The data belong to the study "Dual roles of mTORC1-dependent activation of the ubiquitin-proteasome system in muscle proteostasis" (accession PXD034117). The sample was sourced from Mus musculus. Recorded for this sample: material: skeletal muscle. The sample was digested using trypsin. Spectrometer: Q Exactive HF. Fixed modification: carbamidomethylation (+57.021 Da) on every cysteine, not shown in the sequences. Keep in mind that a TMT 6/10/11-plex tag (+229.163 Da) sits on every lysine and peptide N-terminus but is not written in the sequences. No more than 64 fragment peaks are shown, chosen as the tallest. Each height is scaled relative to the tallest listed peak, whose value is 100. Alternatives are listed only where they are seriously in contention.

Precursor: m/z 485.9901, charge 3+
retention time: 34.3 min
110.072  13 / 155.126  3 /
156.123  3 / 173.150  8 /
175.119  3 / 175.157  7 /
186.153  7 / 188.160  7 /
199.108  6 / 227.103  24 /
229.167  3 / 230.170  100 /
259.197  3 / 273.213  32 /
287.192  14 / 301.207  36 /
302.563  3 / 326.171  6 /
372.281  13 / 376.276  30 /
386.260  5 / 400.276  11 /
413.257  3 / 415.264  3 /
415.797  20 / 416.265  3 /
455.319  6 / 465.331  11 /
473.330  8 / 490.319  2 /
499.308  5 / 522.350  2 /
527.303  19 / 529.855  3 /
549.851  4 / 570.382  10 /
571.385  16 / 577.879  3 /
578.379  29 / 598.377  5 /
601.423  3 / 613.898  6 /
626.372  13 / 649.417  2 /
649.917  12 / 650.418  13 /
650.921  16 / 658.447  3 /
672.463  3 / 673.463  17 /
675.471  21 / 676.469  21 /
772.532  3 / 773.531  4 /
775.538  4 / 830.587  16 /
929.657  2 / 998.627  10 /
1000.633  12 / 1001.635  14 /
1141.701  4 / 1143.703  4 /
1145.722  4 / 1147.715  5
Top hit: APEVPKK
Probability: 99%
Theoretical neutral mass: 1454.9429 Da; Mass error: +3.8 ppm; Share of listed intensity explained: 47%; Backbone bonds with an ion: 5 of 6; Taxon: Mus musculus; Neutral mass: 1454.948 Da; Order not fixed by the main ion series: P5-K6
Matched peaks:
376.276	y1
830.587	y3
415.797	y3++
929.657	y4
465.331	y4++
529.855	y5++
578.379	y6++
301.207	b1
527.303	b3
626.372	b4
273.213	a1
499.308	a3
598.377	a4
326.171	internal-PEV
230.170	whole tag